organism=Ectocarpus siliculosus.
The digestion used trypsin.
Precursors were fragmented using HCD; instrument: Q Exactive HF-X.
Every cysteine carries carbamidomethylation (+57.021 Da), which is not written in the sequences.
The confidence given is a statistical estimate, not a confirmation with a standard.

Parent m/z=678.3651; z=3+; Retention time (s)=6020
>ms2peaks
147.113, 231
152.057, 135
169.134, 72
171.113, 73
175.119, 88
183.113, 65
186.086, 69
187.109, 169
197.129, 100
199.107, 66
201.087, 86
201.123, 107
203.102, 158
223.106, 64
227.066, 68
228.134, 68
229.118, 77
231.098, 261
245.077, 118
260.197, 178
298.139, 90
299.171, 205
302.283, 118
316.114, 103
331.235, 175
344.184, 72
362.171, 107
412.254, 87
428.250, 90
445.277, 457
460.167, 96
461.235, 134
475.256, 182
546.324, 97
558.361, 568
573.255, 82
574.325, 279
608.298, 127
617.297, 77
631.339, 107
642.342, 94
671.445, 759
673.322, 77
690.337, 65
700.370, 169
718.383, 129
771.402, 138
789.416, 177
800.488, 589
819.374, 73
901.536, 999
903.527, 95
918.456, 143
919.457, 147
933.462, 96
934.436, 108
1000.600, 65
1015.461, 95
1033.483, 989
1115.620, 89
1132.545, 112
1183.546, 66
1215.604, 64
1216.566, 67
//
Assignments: 147.113 = y1; 169.134 = a2; 171.113 = int. LG; 183.113 = int. VT-H2O; 186.086 = int. NA; 197.129 = b2; 199.107 = int. PT; 201.087 = int. AE; 201.123 = int. VT; 203.102 = int. TE-CO; 227.066 = int. ED-H2O; 228.134 = int. IN; 231.098 = int. TE; 245.077 = int. ED; 260.197 = y2; 299.171 = int. INA; 316.114 = int. AED; 331.235 = y3; 344.184 = int. TEL; 362.171 = int. PTY; 412.254 = int. LINA; 428.250 = y4-NH3; 445.277 = y4; 461.235 = b4; 475.256 = int. PTYL; 546.324 = a5; 558.361 = y5; 574.325 = b5; 631.339 = b6; 671.445 = y6; 700.370 = b7-H2O; 718.383 = b7; 771.402 = b8-H2O; 789.416 = b8; 800.488 = y7; 901.536 = y8; 918.456 = b9; 919.457 = b9 isotope; 1000.600 = y9; 1033.483 = b10; 1132.545 = b11
Peptide call: VPTYLGSAEDVTELINALK (high); alternatively PVTYLGSAEDVTELINALK (very low)
PTMs: none | Calculated mass: 2032.0728 Da | Precursor error: +0.3 ppm | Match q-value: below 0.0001 | Protein: fructose-bisphosphatase (FBP, D8LLS2) | Residues: 383-401 | Observed mass: 2032.073 Da